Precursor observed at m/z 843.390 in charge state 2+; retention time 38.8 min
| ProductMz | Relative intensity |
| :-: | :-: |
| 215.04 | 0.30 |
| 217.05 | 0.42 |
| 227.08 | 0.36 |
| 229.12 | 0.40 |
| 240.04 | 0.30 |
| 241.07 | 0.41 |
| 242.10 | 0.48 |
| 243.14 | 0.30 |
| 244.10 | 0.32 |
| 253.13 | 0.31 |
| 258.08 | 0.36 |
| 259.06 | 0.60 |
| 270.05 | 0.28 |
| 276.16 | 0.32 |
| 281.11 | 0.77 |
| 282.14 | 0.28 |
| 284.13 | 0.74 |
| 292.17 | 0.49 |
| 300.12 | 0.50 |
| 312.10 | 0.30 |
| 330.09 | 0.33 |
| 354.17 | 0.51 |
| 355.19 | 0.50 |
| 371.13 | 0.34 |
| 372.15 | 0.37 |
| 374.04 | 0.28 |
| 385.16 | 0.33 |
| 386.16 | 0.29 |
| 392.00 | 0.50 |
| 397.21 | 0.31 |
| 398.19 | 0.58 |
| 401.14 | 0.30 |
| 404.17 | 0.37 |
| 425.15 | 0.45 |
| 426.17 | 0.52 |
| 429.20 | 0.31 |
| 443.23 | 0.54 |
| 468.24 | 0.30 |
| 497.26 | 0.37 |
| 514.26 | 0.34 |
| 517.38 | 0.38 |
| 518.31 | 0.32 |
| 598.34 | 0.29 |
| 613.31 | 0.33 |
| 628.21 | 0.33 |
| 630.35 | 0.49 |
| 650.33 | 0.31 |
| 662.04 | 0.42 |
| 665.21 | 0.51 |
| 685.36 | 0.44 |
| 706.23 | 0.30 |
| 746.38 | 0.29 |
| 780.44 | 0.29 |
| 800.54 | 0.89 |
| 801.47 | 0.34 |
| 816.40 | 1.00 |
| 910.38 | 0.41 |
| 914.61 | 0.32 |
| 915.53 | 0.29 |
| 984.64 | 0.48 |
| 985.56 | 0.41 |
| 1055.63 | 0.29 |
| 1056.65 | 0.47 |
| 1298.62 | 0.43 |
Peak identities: 281.11 -> y(2); 300.12 -> b(3); 429.20 -> b(4); 613.31 -> b(6); 910.38 -> y(7); 1055.63 -> y(8)-H2O
Suggested sequence: AVEELAYKWSVEDM(+15.99)
How sure: 85%
Next best: something else (15%)
Mods: oxidation on M14
Calculated monoisotopic mass: 1684.7654 Da
Protein: BUD13 homolog (BUD13, Q9BRD0)
Residues: 606-619
Observed mass: 1684.765 Da
Residues the ladder does not order: A1-E3, L5-A6, K8-E12, D13-M14

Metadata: In terms of species, the sample is from Homo sapiens. Proximity labeling with split TurboID in HEK293A cells co-transfected with NTD-RRP1B and CTD-PP1g, labeled with biotin for 4 h, to identify proteins near the RRP1B–PP1γ complex. Biotinylated proteins were affinity-purified and either digested on-bead or separated by SDS-PAGE. Streptavidin-agarose affinity purification of biotinylated proteins from one 15 cm dish; on-bead tryptic digestion; LC-MS/MS on LTQ Orbitrap with 45 or 60 min gradients; MaxQuant analysis. Cleaved with trypsin. Instrument used: LTQ Orbitrap. Fragmentation used: HCD. The fragment scans are low resolution (about ±0.5 m/z).